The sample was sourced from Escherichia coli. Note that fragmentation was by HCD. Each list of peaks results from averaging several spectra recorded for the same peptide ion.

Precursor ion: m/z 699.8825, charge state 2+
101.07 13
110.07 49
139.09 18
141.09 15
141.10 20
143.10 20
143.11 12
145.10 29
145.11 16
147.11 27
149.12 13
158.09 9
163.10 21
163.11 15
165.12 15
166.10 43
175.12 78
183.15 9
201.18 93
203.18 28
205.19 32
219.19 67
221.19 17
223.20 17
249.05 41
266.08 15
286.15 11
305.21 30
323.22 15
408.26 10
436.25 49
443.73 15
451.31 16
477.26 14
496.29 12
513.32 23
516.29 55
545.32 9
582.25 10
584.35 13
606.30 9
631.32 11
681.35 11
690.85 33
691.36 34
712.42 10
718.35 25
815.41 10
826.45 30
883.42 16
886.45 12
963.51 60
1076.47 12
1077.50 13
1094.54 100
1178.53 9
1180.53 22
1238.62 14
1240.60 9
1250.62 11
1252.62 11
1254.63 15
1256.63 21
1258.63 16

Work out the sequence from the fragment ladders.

The precursor is at m/z 699.8825, its charge is 2+, and its neutral mass is 1397.750 Da.

y ions, from the C-terminus, starting at water plus a proton (19.018):
y1 175.12: +156.10 = R
y? 513.32: +338.20 = a gap (residues unknown)
y? 584.35: +71.03 = A
y? 712.42: +128.07 = Q
y? 826.45: +114.03 = N
y? 963.51: +137.06 = H
How far from the last y ion to MH+? 435.25 = M with the terminal +304.21

Series: b; read from: N-terminus; start: a proton (1.007):
b1 436.25: +435.24 = M with the terminal +304.21
b? 815.41: +379.16 = a gap (residues unknown)
b? 886.45: +71.04 = A

Together the steps give (+304.21)-MHNQA[gap 338.20]R, with each open stretch written as its mass.

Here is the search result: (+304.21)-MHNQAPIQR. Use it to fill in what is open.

338.20: PIQ, 338.195 by calculation
The whole peptide comes to 1397.750 Da, against 1397.750 measured.

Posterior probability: 0.99
Labelled peaks: Q immonium 101.07 | H immonium 110.07 | y1-NH3 158.09 | y1 175.12 | y2-NH3 286.15 | whole tag 305.21 | a1 408.26 | b1 436.25 | b5^2 443.73 | y4-NH3 496.29 | y4 513.32 | a2 545.32 | y5 584.35 | y6 712.42 | b4 815.41 | y7 826.45 | b5 886.45 | y8 963.51